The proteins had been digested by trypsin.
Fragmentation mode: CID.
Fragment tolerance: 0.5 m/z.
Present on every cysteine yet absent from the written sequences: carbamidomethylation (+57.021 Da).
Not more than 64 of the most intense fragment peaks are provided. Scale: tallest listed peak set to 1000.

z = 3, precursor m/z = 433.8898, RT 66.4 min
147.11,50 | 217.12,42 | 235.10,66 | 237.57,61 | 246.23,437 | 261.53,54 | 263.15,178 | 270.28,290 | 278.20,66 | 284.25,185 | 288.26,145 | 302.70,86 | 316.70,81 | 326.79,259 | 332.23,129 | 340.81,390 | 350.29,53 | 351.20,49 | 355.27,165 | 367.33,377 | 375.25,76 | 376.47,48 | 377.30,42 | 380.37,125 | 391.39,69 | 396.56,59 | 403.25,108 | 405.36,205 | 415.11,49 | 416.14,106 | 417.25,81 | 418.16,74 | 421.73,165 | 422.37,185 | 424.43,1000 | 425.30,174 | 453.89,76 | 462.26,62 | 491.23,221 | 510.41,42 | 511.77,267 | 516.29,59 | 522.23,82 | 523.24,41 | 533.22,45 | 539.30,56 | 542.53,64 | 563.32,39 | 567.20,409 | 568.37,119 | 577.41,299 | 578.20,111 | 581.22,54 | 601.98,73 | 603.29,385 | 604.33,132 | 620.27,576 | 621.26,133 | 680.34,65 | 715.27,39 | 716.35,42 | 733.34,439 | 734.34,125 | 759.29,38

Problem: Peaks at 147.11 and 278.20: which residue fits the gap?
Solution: The spacing of 131.09 matches methionine (M), whose residue mass is 131.04.

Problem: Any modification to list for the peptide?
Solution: No.

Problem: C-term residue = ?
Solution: K = lysine.

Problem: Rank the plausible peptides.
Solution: LHNAMLENVMK
Certainty: 0.99

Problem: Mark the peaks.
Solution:
m/z 620.27: y5
m/z 733.34: y6
m/z 246.23: y4^2
m/z 567.20: b5
m/z 340.81: b6^2
m/z 367.33: y6^2
m/z 577.41: b10^2
m/z 511.77: b9^2
m/z 491.23: y4
m/z 405.36: b7^2
m/z 284.25: b5^2
m/z 621.26: y5 13C
m/z 734.34: y6 13C
m/z 568.37: b5 13C
m/z 278.20: y2
m/z 680.34: b6
m/z 462.26: b8^2
m/z 147.11: y1

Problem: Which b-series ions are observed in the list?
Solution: b5, b6, b7, b8, b9 and b10.